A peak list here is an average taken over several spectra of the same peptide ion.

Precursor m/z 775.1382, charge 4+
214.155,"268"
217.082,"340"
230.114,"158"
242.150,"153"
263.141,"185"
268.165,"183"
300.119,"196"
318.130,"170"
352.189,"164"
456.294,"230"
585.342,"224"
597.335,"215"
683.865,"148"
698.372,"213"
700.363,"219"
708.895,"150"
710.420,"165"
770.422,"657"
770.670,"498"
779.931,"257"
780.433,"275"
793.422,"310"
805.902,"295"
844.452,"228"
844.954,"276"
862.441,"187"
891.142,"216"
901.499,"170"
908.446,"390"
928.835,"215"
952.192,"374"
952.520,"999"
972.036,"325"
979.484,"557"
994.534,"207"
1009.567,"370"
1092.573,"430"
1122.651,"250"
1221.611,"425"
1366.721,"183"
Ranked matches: {"SETIATLLAEDETLDEN[+0.9840]ELGEILHAIEK": "90%"}
Modifications: deamidation on N17 | Formula: C133H217N31O53 | Cleavages seen: 9 of 27 | Order not fixed by the main ion series: S1-E2, I4-T13, D15-E16, N17-E18, G20-I22, H24-K28
Annotation:
214.155,"268" ?
217.082,"340" b2
230.114,"158" ?
242.150,"153" ?
263.141,"185" ?
268.165,"183" ?
300.119,"196" b3-18
318.130,"170" b3
352.189,"164" ?
456.294,"230" ?
585.342,"224" ?
597.335,"215" y5
683.865,"148" y12^2
698.372,"213" b7-18
700.363,"219" ?
708.895,"150" ?
710.420,"165" y6
770.422,"657" ?
770.670,"498" ?
779.931,"257" ?
780.433,"275" ?
793.422,"310" ?
805.902,"295" y14^2
844.452,"228" ?
844.954,"276" ?
862.441,"187" y15^2
891.142,"216" ?
901.499,"170" ?
908.446,"390" ?
928.835,"215" ?
952.192,"374" ?
952.520,"999" ?
972.036,"325" ?
979.484,"557" ?
994.534,"207" ?
1009.567,"370" y9
1092.573,"430" ?
1122.651,"250" y10
1221.611,"425" ?
1366.721,"183" y12

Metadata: Sample from Escherichia coli. Precursor fragmentation: HCD.